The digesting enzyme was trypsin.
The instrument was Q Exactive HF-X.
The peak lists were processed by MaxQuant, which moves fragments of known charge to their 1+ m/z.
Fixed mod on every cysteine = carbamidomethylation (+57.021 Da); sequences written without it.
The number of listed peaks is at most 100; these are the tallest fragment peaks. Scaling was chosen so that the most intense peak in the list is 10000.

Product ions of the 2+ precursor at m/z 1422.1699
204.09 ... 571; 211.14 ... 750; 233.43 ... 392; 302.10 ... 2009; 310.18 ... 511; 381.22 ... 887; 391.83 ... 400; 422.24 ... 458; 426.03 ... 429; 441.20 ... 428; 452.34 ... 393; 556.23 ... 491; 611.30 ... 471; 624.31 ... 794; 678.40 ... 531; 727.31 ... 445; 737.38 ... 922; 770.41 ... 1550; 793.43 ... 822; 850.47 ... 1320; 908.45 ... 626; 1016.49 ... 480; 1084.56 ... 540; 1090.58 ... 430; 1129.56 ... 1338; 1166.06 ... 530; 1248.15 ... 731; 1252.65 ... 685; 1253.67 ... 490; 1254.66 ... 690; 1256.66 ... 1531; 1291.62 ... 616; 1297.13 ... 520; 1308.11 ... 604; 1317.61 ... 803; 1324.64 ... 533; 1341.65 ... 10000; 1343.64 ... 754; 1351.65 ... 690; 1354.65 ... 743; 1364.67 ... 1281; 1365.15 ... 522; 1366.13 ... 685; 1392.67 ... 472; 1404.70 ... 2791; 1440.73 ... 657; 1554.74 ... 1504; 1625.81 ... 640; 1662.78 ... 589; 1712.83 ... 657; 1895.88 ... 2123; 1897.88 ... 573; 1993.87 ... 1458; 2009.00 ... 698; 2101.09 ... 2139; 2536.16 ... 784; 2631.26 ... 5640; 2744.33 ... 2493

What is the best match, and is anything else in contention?
* LPPLNSDIGGS(ph)SANVPDLMDEFIAER(+6) (90%)
* LPPLNSDIGGSS(ph)ANVPDLMDEFIAER(+6) (10%)

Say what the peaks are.
1341.65 = y11; 1404.70 = b15-H3PO4; 1895.88 = y18-H3PO4; 770.41 = y6; 1554.74 = y13; 1993.87 = y18; 1129.56 = y9; 850.47 = b8; 737.38 = b7; 381.22 = y3; 2536.16 = y23; 211.14 = b2; 2009.00 = y19-H3PO4; 1440.73 = y12; 1712.83 = y15; 1625.81 = y14; 1308.11 = y24-H2O^2; 1324.64 = y11-NH3; 310.18 = y2; 1016.49 = y8; 422.24 = int. PPLN

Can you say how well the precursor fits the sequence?
Error in ppm: +2.1 (calculated m/z 1422.1669).